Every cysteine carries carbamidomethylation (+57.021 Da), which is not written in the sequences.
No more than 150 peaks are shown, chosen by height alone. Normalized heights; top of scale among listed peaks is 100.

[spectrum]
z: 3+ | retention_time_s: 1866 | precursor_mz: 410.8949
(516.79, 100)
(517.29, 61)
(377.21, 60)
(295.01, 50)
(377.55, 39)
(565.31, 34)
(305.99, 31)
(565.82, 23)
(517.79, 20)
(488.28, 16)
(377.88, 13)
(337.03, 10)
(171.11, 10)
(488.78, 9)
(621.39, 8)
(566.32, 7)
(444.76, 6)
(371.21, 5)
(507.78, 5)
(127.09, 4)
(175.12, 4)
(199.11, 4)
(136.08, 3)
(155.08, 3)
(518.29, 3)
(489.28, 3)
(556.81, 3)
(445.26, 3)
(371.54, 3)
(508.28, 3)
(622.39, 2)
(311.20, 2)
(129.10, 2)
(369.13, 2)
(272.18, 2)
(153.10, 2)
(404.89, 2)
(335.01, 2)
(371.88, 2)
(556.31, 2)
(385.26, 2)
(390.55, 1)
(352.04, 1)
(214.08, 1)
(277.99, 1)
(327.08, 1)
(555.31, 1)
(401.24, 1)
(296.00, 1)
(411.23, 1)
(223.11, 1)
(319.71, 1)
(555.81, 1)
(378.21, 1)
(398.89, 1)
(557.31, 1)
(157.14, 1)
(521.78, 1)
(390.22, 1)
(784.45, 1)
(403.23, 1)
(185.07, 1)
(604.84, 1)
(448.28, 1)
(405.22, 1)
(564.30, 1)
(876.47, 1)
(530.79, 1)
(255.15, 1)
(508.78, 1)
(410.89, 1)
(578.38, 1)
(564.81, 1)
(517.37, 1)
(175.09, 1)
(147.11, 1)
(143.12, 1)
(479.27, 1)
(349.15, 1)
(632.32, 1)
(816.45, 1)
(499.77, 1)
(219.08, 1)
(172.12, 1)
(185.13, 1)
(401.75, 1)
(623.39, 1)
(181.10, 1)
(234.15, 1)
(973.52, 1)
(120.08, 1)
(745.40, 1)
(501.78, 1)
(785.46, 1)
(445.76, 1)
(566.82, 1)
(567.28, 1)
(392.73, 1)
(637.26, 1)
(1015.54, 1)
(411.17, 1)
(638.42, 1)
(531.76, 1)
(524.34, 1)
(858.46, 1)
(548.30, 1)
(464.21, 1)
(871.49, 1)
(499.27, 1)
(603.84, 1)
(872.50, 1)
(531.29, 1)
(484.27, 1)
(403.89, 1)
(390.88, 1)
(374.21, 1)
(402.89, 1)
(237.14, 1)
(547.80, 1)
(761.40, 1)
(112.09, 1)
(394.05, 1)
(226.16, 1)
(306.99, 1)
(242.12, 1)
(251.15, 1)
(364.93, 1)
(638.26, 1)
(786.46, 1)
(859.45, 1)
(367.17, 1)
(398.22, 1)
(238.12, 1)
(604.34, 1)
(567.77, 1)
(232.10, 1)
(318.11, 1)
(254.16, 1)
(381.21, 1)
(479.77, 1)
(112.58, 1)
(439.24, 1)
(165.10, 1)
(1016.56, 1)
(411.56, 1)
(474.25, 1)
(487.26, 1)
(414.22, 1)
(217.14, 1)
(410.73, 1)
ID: TPGSSYPRLPR (secure)
Elemental formula: C54H87N17O16
Calculated monoisotopic mass: 1229.6517 Da
Precursor mass error: +9.1 ppm
Intensity explained: 75%
Bond coverage: 9 of 10
Source protein: E3 ubiquitin-protein ligase RNF25 (RNF25, Q96BH1)
Position in protein: 427-437
Taxon: Homo sapiens
Order not fixed by the main ion series: P7-R8
Peak identities:
516.79 → y9++
517.29 → y9++ isotope
377.21 → y10+++
377.55 → y10+++ isotope
565.31 → y10++
565.82 → y10++ isotope
517.79 → y9++ 2nd isotope
488.28 → y8++
377.88 → y10+++ 2nd isotope
171.11 → a2
488.78 → y8++ isotope
621.39 → y5-NH3
566.32 → y10++ 2nd isotope
444.76 → y7++
507.78 → y9-H2O++
127.09 → int(PG-CO)
175.12 → y1
199.11 → b2
136.08 → imm. Y
155.08 → int(PG)
518.29 → y9++ 3rd isotope
489.28 → y8++ 2nd isotope
556.81 → y10-NH3++
445.26 → y7++ isotope
508.28 → y9-H2O++ isotope
622.39 → y5-NH3 isotope
311.20 → y5-NH3++
272.18 → y2
404.89 → prec-H2O+++
556.31 → y10-H2O++
385.26 → y3
214.08 → int(GSS-H2O)
401.24 → y6++
411.23 → prec+++ isotope
319.71 → y5++
378.21 → y10+++ 3rd isotope
557.31 → y10-NH3++ isotope
784.45 → y6-NH3
405.22 → prec-H2O+++ isotope
255.15 → y2-NH3
410.89 → prec+++
479.27 → y8-H2O++
172.12 → a2 isotope
401.75 → y6++ isotope
623.39 → y5-NH3 2nd isotope
181.10 → b2-H2O
785.46 → y6-NH3 isotope
445.76 → y7++ 2nd isotope
566.82 → y10++ 3rd isotope
392.73 → y6-NH3++
1015.54 → y9-NH3
638.42 → y5
524.34 → y4-NH3
871.49 → y7-NH3
112.09 → imm. R-NH3
242.12 → int(PGS)
786.46 → y6-NH3 2nd isotope
238.12 → b3-H2O
232.10 → int(GSS)
254.16 → y2-H2O
479.77 → y8-NH3++
411.56 → prec+++ 2nd isotope

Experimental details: Biological source: Homo sapiens. The protein sample was treated with trypsin for digestion. Fragment ions were generated by HCD.